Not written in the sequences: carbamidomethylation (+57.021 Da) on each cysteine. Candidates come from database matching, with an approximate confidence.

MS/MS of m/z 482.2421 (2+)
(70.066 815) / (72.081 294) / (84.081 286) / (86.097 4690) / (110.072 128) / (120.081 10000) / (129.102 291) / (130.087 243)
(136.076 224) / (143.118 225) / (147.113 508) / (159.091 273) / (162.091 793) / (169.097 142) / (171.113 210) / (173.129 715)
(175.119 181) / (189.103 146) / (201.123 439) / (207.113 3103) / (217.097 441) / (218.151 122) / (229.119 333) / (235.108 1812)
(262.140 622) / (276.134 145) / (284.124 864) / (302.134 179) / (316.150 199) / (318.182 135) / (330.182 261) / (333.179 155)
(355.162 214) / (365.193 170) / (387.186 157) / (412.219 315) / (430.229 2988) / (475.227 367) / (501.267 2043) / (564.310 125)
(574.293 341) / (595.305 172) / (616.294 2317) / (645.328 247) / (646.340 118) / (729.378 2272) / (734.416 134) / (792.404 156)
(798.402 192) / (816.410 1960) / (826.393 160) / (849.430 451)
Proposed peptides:
1) FSIDKGAPE (confident)
Modifications: none | Chemical formula: C43H66N10O15 | Monoisotopic mass: 962.4709 Da | Intensity explained: 70% | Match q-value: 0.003 | Specificity: one end was not made by the enzyme | Stretches of unproven order: F1-S2, K5-G6, A7-E9
Peak labels:
imm P: 70.066
imm K-NH3: 84.081
imm L/I: 86.097
imm F: 120.081
int AP: 169.097
int SI-CO: 173.129
int SI: 201.123
a2: 207.113
b2-H2O: 217.097
int ID: 229.119
b2: 235.108
y3: 316.150
b3-H2O: 330.182
y4-H2O: 355.162
y7 2+: 365.193
y5: 501.267
b5-NH3: 574.293
y6: 616.294
y7: 729.378

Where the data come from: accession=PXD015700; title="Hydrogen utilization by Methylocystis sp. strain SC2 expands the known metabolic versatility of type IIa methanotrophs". The biological material was derived from Methylocystis hydrogenophila. Sample conditions: strain: SC2; material: cells. The proteins underwent trypsin digestion. Data acquired on Q Exactive.